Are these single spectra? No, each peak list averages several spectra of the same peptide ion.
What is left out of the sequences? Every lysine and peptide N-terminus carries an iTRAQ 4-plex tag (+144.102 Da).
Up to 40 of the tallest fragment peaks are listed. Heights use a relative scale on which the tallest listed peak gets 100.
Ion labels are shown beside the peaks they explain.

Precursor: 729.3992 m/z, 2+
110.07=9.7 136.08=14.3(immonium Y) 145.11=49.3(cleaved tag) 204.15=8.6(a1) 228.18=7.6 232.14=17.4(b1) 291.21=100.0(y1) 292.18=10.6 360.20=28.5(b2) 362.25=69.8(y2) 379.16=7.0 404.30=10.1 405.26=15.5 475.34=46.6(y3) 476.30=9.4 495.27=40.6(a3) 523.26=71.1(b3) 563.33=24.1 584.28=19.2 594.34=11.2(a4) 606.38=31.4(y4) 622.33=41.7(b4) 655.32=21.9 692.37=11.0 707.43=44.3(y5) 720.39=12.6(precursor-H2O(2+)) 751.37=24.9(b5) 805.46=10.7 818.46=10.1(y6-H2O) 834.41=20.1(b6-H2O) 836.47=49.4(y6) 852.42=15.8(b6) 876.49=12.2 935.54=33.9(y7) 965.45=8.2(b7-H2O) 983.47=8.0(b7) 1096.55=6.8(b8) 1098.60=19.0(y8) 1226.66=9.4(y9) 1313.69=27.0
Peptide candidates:
1. SQYVETMLAK (confident)
PTMs: only the fixed ones
Molecular formula: C59[13C]6H108N14[15N]2O19S
Theoretical neutral mass: 1456.7839 Da
Explained intensity: 80%
Bond coverage: 9 of 9

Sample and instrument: The sample under study is from Plasmodium falciparum. The spectra were recorded with HCD fragmentation.